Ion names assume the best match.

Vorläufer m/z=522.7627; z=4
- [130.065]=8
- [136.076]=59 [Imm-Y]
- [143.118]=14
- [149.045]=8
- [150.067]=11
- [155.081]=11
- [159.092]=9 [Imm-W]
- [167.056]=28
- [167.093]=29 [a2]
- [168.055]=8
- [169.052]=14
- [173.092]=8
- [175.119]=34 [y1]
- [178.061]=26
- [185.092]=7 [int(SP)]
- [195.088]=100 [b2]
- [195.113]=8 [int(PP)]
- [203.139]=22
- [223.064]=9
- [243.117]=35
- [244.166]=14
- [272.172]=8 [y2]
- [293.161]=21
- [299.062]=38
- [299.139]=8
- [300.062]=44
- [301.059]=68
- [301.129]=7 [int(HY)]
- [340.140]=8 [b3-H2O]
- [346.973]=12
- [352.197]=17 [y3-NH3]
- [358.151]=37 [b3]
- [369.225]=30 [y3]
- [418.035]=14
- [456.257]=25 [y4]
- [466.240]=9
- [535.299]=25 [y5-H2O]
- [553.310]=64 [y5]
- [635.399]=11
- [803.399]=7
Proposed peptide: GHYFWM[Oxidation]LRPFSPPSPPR
Estimated confidence: 90%
Other candidates: -
Modifications: oxidation on M6; Chemical formula: C100H138N26O22S; Bonds covered: 7 of 16; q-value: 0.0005; Organism: Equus caballus; Precursor neutral mass: 2087.022 Da; Order not fixed by the main ion series: G1-H2, F4-P12

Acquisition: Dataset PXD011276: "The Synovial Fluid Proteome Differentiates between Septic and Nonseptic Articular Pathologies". Derived from Equus caballus. Recorded for this sample: material: synovial fluid; health: osteoarthritis; extract: ProteoMiner low-abundance protein enrichment, on-bead tryptic digest. The digestion used trypsin. Which instrument? Q Exactive.